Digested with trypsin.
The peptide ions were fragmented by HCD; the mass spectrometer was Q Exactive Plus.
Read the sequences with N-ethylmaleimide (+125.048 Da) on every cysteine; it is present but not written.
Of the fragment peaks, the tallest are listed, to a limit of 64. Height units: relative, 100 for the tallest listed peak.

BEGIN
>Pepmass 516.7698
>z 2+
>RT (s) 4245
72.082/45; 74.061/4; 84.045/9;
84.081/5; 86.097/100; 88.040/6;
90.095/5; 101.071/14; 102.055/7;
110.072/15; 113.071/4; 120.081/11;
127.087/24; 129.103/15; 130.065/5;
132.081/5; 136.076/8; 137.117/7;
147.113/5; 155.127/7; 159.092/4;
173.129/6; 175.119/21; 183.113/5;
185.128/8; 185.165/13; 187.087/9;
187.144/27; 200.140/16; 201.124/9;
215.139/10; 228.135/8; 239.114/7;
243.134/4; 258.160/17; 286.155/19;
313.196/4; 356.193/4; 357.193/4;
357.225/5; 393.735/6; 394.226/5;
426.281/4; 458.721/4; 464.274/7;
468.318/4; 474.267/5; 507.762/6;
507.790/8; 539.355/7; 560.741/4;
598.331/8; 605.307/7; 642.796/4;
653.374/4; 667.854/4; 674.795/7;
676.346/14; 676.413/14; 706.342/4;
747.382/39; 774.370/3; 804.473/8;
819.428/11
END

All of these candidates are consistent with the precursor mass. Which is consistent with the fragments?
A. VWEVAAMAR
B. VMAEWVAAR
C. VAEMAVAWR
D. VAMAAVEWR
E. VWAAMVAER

E = VWAAMVAER.

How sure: 99%
Peak assignments:
Imm-V	72.082
Imm-E-H2O	84.045
Imm-E	102.055
Imm-W	159.092
y1	175.119
a2	258.160
b2	286.155
b3	357.193
y8-NH3^2+	458.721
y4	474.267
p-H2O^2+	507.762
y5	605.307
y6	676.346
y7	747.382